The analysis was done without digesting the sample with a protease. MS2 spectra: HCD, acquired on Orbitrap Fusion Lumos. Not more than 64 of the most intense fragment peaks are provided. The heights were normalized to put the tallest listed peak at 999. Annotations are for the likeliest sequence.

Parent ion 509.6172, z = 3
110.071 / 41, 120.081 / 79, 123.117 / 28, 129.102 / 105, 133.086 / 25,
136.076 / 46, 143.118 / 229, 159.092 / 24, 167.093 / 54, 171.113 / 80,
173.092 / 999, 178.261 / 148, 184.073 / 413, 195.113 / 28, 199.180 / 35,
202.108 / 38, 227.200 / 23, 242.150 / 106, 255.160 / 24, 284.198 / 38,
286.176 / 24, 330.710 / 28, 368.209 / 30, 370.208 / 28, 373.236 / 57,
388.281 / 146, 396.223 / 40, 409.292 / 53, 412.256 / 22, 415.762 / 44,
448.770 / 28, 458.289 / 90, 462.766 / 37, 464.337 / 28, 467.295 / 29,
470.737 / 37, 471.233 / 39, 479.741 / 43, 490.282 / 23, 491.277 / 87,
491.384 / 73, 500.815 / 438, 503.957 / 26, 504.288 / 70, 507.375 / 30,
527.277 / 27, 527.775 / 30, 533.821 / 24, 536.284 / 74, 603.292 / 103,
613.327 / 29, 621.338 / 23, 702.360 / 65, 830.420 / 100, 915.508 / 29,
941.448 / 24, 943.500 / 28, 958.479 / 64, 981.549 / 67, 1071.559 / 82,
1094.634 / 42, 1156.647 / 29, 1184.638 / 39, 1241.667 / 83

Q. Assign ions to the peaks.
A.
143.118  a(2)
171.113  b(2)
173.092  y(2)
284.198  b(3)
286.176  y(3)
370.208  int(IQQ)
412.256  b(4)
491.277  b(9)^2
613.327  y(11)-18^2
621.338  b(11)^2
981.549  b(9)
1094.634  b(10)
1241.667  b(11)

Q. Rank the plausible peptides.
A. GIIQQVGRELM(+15.99)IPG
Estimated probability: 99%
Not ruled out: nothing close

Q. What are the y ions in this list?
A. y2 and y3.

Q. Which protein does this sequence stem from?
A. Dihydropyrimidinase-related protein 5 (DPYSL5, Q9BPU6), residues 33 to 46.